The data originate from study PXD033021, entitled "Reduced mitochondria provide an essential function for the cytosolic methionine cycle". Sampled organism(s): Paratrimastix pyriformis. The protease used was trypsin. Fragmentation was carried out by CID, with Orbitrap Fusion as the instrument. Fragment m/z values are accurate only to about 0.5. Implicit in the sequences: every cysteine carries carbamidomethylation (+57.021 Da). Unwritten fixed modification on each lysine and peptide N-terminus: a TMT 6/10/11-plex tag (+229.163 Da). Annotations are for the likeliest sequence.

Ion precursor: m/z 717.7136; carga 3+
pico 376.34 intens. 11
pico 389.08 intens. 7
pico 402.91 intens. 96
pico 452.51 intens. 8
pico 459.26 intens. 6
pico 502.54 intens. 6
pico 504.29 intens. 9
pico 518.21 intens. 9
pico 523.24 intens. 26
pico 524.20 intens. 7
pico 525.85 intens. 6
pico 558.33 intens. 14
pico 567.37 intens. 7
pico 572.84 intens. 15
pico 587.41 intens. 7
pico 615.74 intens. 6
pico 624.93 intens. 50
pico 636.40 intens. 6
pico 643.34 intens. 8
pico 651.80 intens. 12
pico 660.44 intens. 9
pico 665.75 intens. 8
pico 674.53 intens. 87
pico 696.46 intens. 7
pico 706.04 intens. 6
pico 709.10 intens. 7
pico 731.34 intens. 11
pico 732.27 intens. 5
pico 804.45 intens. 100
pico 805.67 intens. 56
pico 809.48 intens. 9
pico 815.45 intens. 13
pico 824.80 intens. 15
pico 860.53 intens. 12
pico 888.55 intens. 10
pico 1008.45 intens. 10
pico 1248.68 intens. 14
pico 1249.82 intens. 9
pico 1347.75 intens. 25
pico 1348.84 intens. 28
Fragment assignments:
| m/z | ion |
|---|---|
| 376.34 | y1 |
| 402.91 | y5^2+ |
| 452.51 | y6^2+ |
| 459.26 | b7^2+ |
| 523.24 | y2 |
| 524.20 | y2 isotope |
| 558.33 | b9-18^2+ |
| 567.37 | b9^2+ |
| 624.93 | b10^2+ |
| 636.40 | y3 |
| 674.53 | b11^2+ |
| 731.34 | b5 |
| 732.27 | b5 isotope |
| 804.45 | y5 |
| 860.53 | b6 |
| 888.55 | b15^2+ |
| 1248.68 | b10 |
| 1249.82 | b10 isotope |
| 1347.75 | b11 |
Candidate peptides:
1. TSVDVEGSEDVPALM(+15.99)K (prob. 90%)
Chemical formula: C86[13C]8H157N19[15N]2O33S; Mass error: +0.3 ppm; Intensity explained: 67%; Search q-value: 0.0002; Source protein: YbjN domain-containing protein (PAPYR_1983, A0ABQ8UUJ3); Species: Paratrimastix pyriformis; Measured neutral mass: 2150.119 Da; Residues the ladder does not order: T1-V5, S8-E9, P12-A13